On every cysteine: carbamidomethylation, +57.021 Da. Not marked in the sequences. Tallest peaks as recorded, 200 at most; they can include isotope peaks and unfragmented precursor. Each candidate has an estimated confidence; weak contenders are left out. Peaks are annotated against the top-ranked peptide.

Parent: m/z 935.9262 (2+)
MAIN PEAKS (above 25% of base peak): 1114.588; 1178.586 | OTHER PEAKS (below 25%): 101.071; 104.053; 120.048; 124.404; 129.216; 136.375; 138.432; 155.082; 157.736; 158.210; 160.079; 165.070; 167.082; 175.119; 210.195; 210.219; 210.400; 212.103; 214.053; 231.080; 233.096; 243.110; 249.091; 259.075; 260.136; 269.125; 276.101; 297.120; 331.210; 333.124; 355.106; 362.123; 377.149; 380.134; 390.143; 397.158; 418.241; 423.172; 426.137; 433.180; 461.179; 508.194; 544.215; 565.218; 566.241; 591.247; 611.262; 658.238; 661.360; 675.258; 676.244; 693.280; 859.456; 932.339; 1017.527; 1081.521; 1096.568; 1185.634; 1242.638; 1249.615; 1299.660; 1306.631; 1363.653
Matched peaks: 101.071 -> imm. Q; 104.053 -> imm. M; 120.048 -> a1+; 175.119 -> y1+; 231.080 -> b2-H2O+; 243.110 -> internal QGG; 249.091 -> b2+; 331.210 -> y3+; 362.123 -> b3-H2O+; 380.134 -> b3+; 418.241 -> y4+; 508.194 -> b4+; 565.218 -> b5+; 675.258 -> b7-H2O+; 676.244 -> b7-NH3+; 693.280 -> b7+; 1081.521 -> y11+; 1114.588 -> y12-CH4SO+; 1178.586 -> y12+; 1249.615 -> y13+; 1299.660 -> y15-CH4SO+; 1306.631 -> y14+; 1363.653 -> y15+
Likeliest peptide: M(ox)TMQGGAPGTATM(ox)SVSGVR
Certainty: high, 90%
Other contenders: MTM(ox)QGGAPGTATM(ox)SVSGVR (very low, 5%)
The site of the modification is ambiguous.
Mods: oxidation on M1 and oxidation on M13; Monoisotopic mass: 1869.8383 Da; Mass error: -0.2 ppm; Share of listed intensity explained: 58%; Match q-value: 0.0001; From protein: Membrane protein (H16_A0993, Q0KCY5); Location: 53-71; Taxon: Cupriavidus necator; Precursor neutral mass: 1869.838 Da

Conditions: The origin of the sample is Cupriavidus necator H16. The sample: strain: Re2058/pCB113 (derived from H16); material: promoter pull-down eluate from crude protein extract; medium: mineral salts medium with canola oil and urea; treatment: promoter DNA pull-down. The enzyme used for digestion was trypsin. The instrument in this experiment was Q Exactive HF. Fragment peaks have been charge-reduced to 1+ wherever their charge could be determined.